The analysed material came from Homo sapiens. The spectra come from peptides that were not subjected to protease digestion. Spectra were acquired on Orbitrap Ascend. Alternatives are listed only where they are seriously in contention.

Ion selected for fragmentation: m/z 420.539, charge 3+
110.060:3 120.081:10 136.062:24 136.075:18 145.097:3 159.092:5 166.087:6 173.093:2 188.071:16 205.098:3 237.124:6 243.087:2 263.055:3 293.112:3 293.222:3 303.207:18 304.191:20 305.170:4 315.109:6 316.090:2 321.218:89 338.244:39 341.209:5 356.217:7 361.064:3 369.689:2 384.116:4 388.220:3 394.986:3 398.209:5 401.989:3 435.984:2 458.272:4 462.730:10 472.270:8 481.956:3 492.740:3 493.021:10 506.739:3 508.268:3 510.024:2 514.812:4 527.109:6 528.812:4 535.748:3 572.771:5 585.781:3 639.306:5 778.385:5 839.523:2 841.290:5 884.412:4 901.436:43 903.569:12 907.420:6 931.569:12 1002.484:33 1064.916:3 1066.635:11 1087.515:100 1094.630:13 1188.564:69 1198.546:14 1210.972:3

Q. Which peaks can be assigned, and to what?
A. y1 205.098; y3 508.268; y4 639.306; y5^2+ 398.209; y6^2+ 462.730; y7 1087.515; y8 1188.564; b2 173.093; y5-NH3 778.385; y6-NH3 907.420; y7-NH3^2+ 535.748; y8-H2O^2+ 585.781; a2 145.097; immonium F 120.081; immonium Y 136.075; immonium W 159.092

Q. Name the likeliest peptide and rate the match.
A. {"ATYERMFRW": 0.99}

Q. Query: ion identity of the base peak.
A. The peak at m/z 1087.515 is the ion y7, which here means the last 7 residues (YERMFRW), charge 1+.

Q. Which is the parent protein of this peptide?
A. Myosin-9 (MYH9, P35579), residues 420 to 428.

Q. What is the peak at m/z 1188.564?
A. At m/z 1188.564 the ion is y8, which denotes the last 8 residues (TYERMFRW), charge 1+.

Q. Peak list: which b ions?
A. b2.